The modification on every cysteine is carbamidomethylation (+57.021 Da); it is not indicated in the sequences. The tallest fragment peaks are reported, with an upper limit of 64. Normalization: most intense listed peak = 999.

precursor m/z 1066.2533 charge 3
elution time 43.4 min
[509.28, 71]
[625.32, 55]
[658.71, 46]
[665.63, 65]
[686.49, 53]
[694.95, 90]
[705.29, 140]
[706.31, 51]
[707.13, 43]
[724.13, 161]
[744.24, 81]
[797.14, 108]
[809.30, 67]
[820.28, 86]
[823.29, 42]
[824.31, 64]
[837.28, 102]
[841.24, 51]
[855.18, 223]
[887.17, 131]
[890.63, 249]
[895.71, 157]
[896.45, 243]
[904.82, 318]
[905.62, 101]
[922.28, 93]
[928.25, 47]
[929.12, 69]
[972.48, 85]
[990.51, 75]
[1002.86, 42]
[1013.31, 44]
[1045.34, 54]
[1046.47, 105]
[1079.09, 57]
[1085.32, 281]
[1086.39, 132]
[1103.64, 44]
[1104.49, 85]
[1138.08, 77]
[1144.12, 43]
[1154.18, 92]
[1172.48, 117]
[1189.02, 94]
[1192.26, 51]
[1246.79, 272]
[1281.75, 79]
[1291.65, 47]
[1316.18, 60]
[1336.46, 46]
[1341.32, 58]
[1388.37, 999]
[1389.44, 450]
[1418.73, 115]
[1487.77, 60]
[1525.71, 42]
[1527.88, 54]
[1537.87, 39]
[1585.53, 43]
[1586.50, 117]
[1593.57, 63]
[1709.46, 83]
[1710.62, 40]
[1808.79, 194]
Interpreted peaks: 705.29 -> y_6, 820.28 -> y_7 +D, 1192.26 -> y_11, 1388.37 -> y_13 +PV, 694.95 -> y_13++, 744.24 -> y_14++ +V, 1586.50 -> y_15 +V, 1138.08 -> y_22++, 809.30 -> b_7, 922.28 -> b_8 +L, 1085.32 -> b_9 +Y, 1172.48 -> b_10 +S, 1709.46 -> b_16, 855.18 -> b_16++, 1808.79 -> b_17 +V, 904.82 -> b_17++, 1002.86 -> b_19++ +PV, 1046.47 -> b_20++ +S, 1104.49 -> b_21++ +D, 1189.02 -> b_23++ +VA, 1246.79 -> b_24++ +D, 1418.73 -> b_27++ +PVF, 1525.71 -> b_29++ +SQ, 1593.57 -> b_15-NH3, 895.71 -> b_17-H2O++, 797.14 -> b_15-NH3++ or b_15-H2O++, 706.31 -> y_6 M+1, 1086.39 -> b_9 M+1, 1389.44 -> y_13 M+1, 1710.62 -> b_16 M+1
Peptide: LPVEKEILYSPANGVVVPVSDVADPVFSQK
Probability correct: 0.99
Mods: none
Elemental formula: C147H234N34O45
Cleavages seen: 14 of 29
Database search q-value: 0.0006
Protein match: PTS system glucose-specific IIA component (C8U37_105127, A0A2T5IN44)
Observed mass: 3195.738 Da
Residues whose order the peaks leave open: L1-I7, P11-V15, P18-V19, V22-A23, P25-F27, S28-Q29

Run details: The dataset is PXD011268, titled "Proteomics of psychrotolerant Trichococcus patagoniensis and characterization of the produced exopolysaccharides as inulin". Sample organism: Trichococcus patagoniensis. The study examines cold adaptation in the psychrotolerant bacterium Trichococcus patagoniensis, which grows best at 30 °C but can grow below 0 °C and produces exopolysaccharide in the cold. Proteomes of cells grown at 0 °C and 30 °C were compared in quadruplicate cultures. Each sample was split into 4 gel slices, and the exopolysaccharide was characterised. Sample details: strain: DSM 18806T; material: cells; treatment: growth at 0 °C; extract: French press lysate, in-gel tryptic digest; fraction: gel slice d. Digestion of the proteins employed trypsin. Fragment spectra were generated by CID and measured on LTQ Orbitrap. Low-resolution MS/MS; allow 0.5 m/z on fragment masses.